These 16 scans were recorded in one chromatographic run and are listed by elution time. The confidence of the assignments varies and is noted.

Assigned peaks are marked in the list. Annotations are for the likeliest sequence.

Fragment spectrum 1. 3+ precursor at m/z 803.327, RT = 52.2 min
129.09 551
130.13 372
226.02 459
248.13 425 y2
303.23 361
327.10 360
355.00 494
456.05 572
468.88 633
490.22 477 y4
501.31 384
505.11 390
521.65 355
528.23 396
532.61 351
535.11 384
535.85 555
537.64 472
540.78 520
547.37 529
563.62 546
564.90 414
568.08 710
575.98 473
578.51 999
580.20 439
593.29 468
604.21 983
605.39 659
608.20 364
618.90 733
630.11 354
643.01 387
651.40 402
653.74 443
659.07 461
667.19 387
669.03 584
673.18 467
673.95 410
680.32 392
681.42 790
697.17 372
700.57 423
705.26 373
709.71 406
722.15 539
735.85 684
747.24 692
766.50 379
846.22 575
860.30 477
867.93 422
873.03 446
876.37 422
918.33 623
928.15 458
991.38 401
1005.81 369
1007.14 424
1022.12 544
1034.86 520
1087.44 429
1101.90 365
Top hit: ENENATSEKDS[Phospho]DSNSNDLETK as its M+1 isotope
Posterior probability: 0.15
Could also be: ENENATSEKDSDSNS[Phospho]NDLETK as its M+1 isotope (confidence 0.15); ENENATSEKDSDS[Phospho]NSNDLETK as its M+1 isotope (confidence 0.10); ENENATS[Phospho]EKDSDSNSNDLETK as its M+1 isotope (confidence 0.10)

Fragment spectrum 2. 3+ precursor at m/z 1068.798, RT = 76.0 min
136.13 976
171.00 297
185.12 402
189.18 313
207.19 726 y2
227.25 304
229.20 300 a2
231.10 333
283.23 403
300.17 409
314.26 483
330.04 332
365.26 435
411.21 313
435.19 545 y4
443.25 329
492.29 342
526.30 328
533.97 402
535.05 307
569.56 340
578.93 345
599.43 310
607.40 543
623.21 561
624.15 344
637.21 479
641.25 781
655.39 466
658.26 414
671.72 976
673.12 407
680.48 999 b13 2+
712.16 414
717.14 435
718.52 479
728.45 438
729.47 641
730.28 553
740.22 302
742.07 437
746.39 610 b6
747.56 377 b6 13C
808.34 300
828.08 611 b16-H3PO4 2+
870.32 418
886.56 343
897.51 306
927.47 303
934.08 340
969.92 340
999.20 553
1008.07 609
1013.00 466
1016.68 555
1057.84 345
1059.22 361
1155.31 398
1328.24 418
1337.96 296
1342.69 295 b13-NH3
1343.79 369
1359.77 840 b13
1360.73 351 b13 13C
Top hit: QQHRPVPATSAGEPT[Phospho]DETEPESDTEVETS
Posterior probability: 0.30
Could also be: none found

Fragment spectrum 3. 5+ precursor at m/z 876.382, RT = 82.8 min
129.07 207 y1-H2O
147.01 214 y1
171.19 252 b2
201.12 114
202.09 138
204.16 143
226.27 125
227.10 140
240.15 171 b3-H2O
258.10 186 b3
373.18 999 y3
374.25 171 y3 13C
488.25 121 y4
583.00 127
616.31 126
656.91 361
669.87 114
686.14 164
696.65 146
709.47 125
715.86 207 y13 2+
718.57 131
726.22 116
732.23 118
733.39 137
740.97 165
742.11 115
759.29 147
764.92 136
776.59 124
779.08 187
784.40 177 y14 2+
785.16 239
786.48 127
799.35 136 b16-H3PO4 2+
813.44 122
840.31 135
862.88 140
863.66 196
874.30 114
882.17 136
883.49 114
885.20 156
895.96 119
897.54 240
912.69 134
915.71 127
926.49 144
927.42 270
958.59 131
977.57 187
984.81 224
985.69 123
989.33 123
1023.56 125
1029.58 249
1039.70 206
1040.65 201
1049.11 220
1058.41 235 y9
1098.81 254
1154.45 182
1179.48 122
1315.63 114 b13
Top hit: IGSSADVIRADDDVS[Phospho]NNDEEVENGLDHGNSNDRNNADPEK as its M+1 isotope
Posterior probability: 0.70
Could also be: IGSSADVIRADDDVSNNDEEVENGLDHGNS[Phospho]NDRNNADPEK as its M+1 isotope (confidence 0.10); IGS[Phospho]SADVIRADDDVSNNDEEVENGLDHGNSNDRNNADPEK as its M+1 isotope (confidence 0.05)
Taxon: Saccharomyces cerevisiae

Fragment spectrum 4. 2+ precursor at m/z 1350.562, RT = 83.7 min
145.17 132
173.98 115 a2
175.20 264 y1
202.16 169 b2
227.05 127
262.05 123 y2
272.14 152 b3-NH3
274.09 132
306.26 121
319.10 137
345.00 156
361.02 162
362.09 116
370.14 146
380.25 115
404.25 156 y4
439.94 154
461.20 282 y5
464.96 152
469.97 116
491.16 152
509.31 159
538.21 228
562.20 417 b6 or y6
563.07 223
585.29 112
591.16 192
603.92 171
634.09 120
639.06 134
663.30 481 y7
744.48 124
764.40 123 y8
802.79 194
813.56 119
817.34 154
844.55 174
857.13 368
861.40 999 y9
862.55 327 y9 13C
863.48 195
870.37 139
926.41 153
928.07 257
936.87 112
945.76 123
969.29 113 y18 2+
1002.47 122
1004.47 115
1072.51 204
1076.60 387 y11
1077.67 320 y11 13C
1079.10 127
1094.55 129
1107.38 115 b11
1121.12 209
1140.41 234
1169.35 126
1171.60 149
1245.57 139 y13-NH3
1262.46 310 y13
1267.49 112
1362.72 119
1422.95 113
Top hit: SNSSADISDTEYS[Phospho]GENTPTTTGAASR as its M+1 isotope
Posterior probability: 0.60
Could also be: SNS[Phospho]SADISDTEYSGENTPTTTGAASR as its M+1 isotope (confidence 0.10); SNSS[Phospho]ADISDTEYSGENTPTTTGAASR as its M+1 isotope (confidence 0.10)

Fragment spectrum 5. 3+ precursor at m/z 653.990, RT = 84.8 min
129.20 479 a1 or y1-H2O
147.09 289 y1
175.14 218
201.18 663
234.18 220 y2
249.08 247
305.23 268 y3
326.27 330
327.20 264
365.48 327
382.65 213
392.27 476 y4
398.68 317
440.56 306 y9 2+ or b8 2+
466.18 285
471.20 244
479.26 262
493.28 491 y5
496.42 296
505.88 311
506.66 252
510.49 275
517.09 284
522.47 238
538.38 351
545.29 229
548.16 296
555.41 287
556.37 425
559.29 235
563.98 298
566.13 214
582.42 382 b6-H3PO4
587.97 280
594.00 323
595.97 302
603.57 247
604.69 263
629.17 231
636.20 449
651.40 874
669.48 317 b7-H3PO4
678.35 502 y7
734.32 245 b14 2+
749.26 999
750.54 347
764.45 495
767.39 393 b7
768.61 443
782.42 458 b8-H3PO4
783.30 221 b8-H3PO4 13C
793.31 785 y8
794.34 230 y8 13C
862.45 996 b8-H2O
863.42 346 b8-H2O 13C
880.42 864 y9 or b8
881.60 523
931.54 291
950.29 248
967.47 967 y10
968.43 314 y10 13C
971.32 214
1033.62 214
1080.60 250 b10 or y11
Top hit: RALS[Phospho]TASLISSN[Deamidated]GQTSASK
Posterior probability: 0.90
Could also be: none found
Modifications: phosphorylation on S4 and deamidation on N12
Elemental formula: C76H135N24O34P
Bonds covered: 9 of 18
Taxon: Saccharomyces cerevisiae

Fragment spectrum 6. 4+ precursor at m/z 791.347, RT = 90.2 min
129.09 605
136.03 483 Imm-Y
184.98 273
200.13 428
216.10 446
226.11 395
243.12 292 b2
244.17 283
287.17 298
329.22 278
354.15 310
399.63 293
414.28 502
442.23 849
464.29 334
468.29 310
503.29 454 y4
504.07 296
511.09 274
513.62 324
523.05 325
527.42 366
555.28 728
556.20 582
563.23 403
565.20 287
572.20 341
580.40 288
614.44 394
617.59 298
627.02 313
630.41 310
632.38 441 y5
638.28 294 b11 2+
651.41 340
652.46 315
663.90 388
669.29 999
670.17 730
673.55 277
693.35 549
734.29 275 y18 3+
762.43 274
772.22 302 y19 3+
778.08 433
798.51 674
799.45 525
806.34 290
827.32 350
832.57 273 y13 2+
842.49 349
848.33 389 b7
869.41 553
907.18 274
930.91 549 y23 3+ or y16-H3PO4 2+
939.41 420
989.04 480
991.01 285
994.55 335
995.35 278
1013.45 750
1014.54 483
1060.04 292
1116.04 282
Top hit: KNEPSYELQNAHSGLFHS[Phospho]S[Phospho]NEELTNR as its M+1 isotope
Posterior probability: 0.50
Could also be: KNEPSYELQNAHS[Phospho]GLFHSS[Phospho]NEELTNR as its M+1 isotope (confidence 0.20); KNEPSYELQNAHS[Phospho]GLFHS[Phospho]SNEELTNR as its M+1 isotope (confidence 0.20)
Taxon: Saccharomyces cerevisiae

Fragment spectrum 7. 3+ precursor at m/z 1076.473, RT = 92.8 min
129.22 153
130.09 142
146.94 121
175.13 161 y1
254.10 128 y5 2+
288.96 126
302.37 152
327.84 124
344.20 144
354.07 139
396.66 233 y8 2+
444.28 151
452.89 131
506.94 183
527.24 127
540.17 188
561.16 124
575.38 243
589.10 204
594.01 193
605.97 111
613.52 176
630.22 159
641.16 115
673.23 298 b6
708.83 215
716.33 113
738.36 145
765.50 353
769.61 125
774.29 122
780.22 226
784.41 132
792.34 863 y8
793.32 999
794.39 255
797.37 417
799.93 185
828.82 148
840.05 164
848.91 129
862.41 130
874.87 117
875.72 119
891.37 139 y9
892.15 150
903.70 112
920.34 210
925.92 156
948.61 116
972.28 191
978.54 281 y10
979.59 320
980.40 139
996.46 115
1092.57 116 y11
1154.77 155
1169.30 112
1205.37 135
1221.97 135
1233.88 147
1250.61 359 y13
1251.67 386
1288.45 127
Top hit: TGS[Phospho]PHLPQGTMDAEQTNMGTNSVPTSSASSR as its M+1 isotope
Posterior probability: 0.60
Could also be: T[Phospho]GSPHLPQGTMDAEQTNMGTNSVPTSSASSR as its M+1 isotope (confidence 0.25)
Taxon: Saccharomyces cerevisiae

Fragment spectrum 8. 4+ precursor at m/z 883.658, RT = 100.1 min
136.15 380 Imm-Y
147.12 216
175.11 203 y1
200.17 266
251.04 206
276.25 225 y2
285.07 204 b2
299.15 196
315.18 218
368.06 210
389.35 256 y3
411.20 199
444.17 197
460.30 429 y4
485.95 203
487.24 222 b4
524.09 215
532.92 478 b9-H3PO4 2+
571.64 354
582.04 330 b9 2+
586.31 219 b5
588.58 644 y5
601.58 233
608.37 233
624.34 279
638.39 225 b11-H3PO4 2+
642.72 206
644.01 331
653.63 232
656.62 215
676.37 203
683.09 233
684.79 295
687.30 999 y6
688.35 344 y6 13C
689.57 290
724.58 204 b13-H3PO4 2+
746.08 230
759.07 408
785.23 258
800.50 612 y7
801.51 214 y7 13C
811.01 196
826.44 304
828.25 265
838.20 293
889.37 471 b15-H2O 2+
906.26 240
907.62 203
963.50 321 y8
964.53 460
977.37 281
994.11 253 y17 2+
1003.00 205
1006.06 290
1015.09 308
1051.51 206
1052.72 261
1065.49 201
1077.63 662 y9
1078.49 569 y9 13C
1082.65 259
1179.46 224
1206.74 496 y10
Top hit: RKSDVT[Phospho]HEEPNN[Deamidated]GSYSSNNQENYLVQALTR
Posterior probability: 0.60
Could also be: RKSDVT[Phospho]HEEPNNGSYSSN[Deamidated]NQENYLVQALTR (confidence 0.10); RKSDVT[Phospho]HEEPN[Deamidated]NGSYSSNNQENYLVQALTR (confidence 0.05); RKSDVT[Phospho]HEEPNNGSYSSNN[Deamidated]QENYLVQALTR (confidence 0.05)
Taxon: Saccharomyces cerevisiae

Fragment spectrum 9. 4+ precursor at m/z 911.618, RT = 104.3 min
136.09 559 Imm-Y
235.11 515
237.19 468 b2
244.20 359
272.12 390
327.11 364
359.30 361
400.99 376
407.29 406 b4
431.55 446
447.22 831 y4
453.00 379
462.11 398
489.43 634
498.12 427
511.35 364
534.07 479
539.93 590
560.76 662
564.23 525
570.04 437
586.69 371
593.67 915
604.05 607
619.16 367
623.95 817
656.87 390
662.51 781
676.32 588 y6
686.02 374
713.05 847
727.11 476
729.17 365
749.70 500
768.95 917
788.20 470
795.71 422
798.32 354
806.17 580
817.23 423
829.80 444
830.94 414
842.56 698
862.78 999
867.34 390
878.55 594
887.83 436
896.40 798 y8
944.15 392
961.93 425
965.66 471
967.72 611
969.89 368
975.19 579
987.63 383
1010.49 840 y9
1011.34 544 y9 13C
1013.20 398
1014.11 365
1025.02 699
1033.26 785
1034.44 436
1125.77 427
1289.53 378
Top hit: VHGIS[Phospho]VSADFDSDNEDNEDGSFSQNGYNDNASR as its M+1 isotope
Posterior probability: 0.25
Could also be: VHGISVS[Phospho]ADFDSDNEDNEDGSFSQNGYNDNASR as its M+1 isotope (confidence 0.20); VHGISVSADFDSDNEDNEDGSFS[Phospho]QNGYNDNASR as its M+1 isotope (confidence 0.20); VHGISVSADFDSDNEDNEDGS[Phospho]FSQNGYNDNASR as its M+1 isotope (confidence 0.15)

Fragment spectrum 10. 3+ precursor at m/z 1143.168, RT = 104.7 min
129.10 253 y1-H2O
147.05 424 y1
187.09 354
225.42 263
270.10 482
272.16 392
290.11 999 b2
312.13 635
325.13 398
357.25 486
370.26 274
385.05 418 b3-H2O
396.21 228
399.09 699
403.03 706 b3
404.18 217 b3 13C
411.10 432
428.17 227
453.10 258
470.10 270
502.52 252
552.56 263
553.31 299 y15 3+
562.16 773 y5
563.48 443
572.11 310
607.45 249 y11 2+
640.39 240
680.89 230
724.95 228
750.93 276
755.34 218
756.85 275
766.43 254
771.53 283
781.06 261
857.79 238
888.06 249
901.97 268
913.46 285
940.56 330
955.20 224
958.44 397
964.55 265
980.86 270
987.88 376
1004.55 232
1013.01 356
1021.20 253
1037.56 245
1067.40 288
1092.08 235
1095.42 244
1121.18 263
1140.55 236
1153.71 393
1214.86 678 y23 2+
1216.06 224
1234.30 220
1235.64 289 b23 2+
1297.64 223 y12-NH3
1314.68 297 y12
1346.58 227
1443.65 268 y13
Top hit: EC[Carbamidomethyl]IVSS[Phospho]DQPGDEATAETIETANAEEHSNTLK as its M+1 isotope
Posterior probability: 0.35
Could also be: EC[Carbamidomethyl]IVS[Phospho]SDQPGDEATAETIETANAEEHSNTLK as its M+1 isotope (confidence 0.25); EC[Carbamidomethyl]IVSSDQPGDEATAET[Phospho]IETANAEEHSNTLK as its M+1 isotope (confidence 0.15); EC[Carbamidomethyl]IVSSDQPGDEAT[Phospho]AETIETANAEEHSNTLK as its M+1 isotope (confidence 0.10)
Taxon: Saccharomyces cerevisiae

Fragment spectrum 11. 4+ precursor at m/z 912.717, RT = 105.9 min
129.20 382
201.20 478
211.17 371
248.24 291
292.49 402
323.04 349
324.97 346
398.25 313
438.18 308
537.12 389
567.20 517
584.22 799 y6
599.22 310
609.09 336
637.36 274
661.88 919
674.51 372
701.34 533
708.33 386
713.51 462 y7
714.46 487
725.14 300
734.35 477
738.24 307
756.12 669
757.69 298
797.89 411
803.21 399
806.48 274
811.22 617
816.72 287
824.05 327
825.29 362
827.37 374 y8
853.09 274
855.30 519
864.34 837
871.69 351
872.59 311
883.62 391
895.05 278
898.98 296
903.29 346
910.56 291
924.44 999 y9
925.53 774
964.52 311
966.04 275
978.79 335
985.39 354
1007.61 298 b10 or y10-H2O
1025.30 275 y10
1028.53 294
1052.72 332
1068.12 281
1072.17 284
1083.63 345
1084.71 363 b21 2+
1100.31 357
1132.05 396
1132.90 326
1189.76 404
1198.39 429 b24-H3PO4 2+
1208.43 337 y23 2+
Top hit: EGS[Phospho]PAILTTGKPSSRPQDAPPLIVETPNEPGAPSR as its M+1 isotope
Posterior probability: 0.65
Could also be: EGSPAILTTGKPSS[Phospho]RPQDAPPLIVETPNEPGAPSR as its M+1 isotope (confidence 0.05); EGSPAILTTGKPS[Phospho]SRPQDAPPLIVETPNEPGAPSR as its M+1 isotope (confidence 0.05)

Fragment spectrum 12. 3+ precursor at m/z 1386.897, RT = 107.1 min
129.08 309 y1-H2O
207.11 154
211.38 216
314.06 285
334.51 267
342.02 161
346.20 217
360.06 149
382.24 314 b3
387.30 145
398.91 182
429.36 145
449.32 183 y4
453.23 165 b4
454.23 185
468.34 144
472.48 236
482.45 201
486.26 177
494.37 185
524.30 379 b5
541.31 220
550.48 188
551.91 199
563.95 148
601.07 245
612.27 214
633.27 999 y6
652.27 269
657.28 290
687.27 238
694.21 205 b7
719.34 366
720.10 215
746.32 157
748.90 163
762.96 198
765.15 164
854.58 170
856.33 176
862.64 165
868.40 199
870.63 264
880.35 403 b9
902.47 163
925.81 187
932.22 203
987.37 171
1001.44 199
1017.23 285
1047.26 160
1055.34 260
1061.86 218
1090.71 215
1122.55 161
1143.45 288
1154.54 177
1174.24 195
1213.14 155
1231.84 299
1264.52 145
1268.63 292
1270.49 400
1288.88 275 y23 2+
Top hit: DHEAAVASVTAADNDDPM[Oxidation]DIDDTDADT[Phospho]DAENLDPSSQSK as its M+1 isotope
Posterior probability: 0.20
Could also be: DHEAAVASVTAADNDDPM[Oxidation]DIDDTDADTDAENLDPS[Phospho]SQSK as its M+1 isotope (confidence 0.15); DHEAAVASVT[Phospho]AADNDDPM[Oxidation]DIDDTDADTDAENLDPSSQSK as its M+1 isotope (confidence 0.05)

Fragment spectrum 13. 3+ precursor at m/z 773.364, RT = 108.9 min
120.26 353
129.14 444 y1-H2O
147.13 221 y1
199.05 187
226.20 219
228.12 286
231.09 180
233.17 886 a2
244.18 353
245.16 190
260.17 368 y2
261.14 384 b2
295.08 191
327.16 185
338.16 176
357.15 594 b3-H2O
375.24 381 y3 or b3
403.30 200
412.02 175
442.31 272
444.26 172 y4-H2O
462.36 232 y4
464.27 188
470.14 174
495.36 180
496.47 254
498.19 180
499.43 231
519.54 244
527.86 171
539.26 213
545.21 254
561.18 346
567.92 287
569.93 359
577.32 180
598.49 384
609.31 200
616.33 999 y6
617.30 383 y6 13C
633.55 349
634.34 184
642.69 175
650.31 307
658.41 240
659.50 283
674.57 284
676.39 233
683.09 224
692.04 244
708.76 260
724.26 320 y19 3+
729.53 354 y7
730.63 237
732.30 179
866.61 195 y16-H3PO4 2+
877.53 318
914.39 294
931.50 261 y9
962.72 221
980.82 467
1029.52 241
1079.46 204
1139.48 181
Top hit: FLNINRVC[Carbamidomethyl]S[Phospho]SDSDLPGSDIK as its M+1 isotope
Posterior probability: 0.55
Could also be: FLNINRVC[Carbamidomethyl]SS[Phospho]DSDLPGSDIK as its M+1 isotope (confidence 0.35)
Taxon: Saccharomyces cerevisiae

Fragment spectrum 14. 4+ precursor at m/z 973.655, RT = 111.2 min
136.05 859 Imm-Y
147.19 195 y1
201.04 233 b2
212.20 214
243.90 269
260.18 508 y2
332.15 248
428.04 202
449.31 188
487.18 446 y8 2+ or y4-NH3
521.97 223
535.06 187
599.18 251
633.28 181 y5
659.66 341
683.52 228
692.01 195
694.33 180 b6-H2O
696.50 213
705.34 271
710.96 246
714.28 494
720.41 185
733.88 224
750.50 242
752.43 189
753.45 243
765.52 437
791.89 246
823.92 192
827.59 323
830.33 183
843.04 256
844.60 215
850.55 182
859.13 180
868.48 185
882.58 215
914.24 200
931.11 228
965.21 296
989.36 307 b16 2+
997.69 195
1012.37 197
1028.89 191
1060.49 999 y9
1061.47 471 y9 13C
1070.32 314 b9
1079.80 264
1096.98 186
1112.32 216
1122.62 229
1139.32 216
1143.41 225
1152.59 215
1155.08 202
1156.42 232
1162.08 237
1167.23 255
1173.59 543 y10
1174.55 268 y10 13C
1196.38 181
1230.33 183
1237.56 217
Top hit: EAEHMNDRSSS[Phospho]KS[Phospho]QDDDYYVSLLSPNEEEDIK as its M+1 isotope
Posterior probability: 0.10
Could also be: EAEHMNDRSS[Phospho]SKS[Phospho]QDDDYYVSLLSPNEEEDIK as its M+1 isotope (confidence 0.10); EAEHMNDRSS[Phospho]S[Phospho]KSQDDDYYVSLLSPNEEEDIK as its M+1 isotope (confidence 0.10); EAEHMNDRS[Phospho]SSKS[Phospho]QDDDYYVSLLSPNEEEDIK as its M+1 isotope (confidence 0.10)

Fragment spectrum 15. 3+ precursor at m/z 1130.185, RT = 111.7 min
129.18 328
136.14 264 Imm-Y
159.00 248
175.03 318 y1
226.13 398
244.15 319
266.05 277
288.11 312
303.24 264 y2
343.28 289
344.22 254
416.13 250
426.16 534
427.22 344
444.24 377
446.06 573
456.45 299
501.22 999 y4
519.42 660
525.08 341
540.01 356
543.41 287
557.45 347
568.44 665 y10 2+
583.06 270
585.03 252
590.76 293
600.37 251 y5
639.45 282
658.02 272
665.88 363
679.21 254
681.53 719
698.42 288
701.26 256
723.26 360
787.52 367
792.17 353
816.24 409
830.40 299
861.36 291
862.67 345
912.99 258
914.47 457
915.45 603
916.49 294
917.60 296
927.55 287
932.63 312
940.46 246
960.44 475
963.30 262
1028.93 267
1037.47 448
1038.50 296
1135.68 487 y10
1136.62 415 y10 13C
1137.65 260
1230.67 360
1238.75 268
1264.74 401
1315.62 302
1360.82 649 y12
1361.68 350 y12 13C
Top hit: FGASEASSPYGQSM[Oxidation]LDMT[Phospho]APQPTSHIVPTQR as its M+1 isotope
Posterior probability: 0.25
Could also be: FGASEASS[Phospho]PYGQSM[Oxidation]LDMTAPQPTSHIVPTQR as its M+1 isotope (confidence 0.20); FGASEASSPYGQS[Phospho]M[Oxidation]LDMTAPQPTSHIVPTQR as its M+1 isotope (confidence 0.10); FGAS[Phospho]EASSPYGQSMLDM[Oxidation]TAPQPTSHIVPTQR as its M+1 isotope (confidence 0.10)

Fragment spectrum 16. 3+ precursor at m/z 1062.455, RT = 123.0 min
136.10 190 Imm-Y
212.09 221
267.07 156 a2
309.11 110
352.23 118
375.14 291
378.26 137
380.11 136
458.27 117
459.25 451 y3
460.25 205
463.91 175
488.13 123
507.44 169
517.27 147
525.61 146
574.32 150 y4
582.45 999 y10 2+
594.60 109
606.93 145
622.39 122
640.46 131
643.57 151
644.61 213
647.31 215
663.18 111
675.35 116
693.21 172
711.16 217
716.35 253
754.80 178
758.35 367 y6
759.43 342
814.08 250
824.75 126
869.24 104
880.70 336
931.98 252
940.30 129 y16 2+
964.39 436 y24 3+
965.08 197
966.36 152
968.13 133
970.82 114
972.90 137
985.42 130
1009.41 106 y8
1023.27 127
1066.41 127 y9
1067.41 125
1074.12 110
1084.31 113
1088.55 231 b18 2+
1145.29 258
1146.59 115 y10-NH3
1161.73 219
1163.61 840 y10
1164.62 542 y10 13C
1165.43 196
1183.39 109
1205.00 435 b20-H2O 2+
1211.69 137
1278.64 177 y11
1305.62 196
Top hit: T[Phospho]LS[Phospho]NPNDFQEPNYLLDPGNHPSDHFR as its M+1 isotope
Posterior probability: 0.75
Could also be: T[Phospho]LSNPNDFQEPNY[Phospho]LLDPGNHPSDHFR as its M+1 isotope (confidence 0.05); TLS[Phospho]NPNDFQEPNY[Phospho]LLDPGNHPSDHFR as its M+1 isotope (confidence 0.05)
Taxon: Saccharomyces cerevisiae

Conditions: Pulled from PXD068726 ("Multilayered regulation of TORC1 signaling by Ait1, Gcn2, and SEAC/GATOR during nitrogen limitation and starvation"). The material is from Saccharomyces cerevisiae. Proteins reduced/alkylated (TCEP, iodoacetamide), digested with LysC then trypsin, C18 desalted, phosphopeptides enriched with Ti(IV)-IMAC (flow-through kept for total protein); label-free LC-MS/MS on Orbitrap Fusion Lumos. The protease used was trypsin. The mass spectrometer was Orbitrap Fusion Lumos. MS2 resolution: low (0.5 m/z tolerance).